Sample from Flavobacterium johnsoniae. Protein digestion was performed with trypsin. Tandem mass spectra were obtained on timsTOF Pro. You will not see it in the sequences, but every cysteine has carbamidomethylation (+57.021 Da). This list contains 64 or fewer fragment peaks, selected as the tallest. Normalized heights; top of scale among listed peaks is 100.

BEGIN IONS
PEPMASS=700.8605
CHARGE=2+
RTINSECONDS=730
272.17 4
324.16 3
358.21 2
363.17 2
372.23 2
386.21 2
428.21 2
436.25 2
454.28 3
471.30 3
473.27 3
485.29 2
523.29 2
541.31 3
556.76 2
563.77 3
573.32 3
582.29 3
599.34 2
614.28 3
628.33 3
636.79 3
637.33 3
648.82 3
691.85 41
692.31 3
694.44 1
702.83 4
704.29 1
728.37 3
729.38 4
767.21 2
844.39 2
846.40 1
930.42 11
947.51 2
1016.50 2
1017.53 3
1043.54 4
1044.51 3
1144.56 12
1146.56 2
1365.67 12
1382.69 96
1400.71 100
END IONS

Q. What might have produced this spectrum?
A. QKTLSDENVNPR (confidence 99%)

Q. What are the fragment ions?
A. y2 = 272.17, b3 = 358.21, y3 = 386.21, b4 = 471.30, y4 = 485.29, b10-NH3^2 = 556.76, y10-H2O^2 = 563.77, y5 = 599.34, p-H2O^2 = 691.85, y6 = 728.37, y8 = 930.42, y10 = 1144.56, p = 1400.71

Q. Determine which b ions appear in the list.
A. b3 and b4.